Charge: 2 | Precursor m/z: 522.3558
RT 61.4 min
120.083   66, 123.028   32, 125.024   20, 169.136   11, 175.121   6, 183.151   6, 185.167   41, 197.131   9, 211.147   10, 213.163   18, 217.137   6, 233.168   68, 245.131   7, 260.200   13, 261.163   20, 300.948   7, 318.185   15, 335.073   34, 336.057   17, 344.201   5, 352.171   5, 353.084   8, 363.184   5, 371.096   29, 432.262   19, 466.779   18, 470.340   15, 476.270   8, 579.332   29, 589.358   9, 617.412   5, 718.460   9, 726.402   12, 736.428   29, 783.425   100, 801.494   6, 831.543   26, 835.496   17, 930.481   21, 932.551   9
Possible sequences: {"IVLTFPLIK": "very strong, 99%"}
Modifications: none
Formula: C53H90N10O11
Precursor error: +17.2 ppm
Intensity explained: 25%
Cleavages seen: 5 of 8
Protein match: Aminotransferase class I/II-fold pyridoxal phosphate-dependent enzyme (RAK27_12060, A0AAW9JVS3)
Residues: 354-362
Taxon: Carnobacterium maltaromaticum
Assignments:
| m/z | ion |
|---|---|
| 260.200 | y_2 |
| 470.340 | y_4 |
| 617.412 | y_5 |
| 718.460 | y_6 |
| 831.543 | y_7 |
| 213.163 | b_2 |
| 185.167 | a_2 |
| 120.083 | imm(F) |
Looks chimeric with: LPVFLLGMR (2+), giving y_1 175.121, b_2 211.147, y_3 363.184, y_4 476.270, y_5 589.358, y_6 736.428, y_7 835.496, y_8 932.551

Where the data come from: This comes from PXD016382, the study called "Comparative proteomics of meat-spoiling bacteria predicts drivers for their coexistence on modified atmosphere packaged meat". Experimental condition: material: bacterial cells; medium: meat simulation medium; time: exponential growth phase. Proteolytic enzyme: trypsin. MS instrument: Q Exactive HF-X | fragmentation: HCD.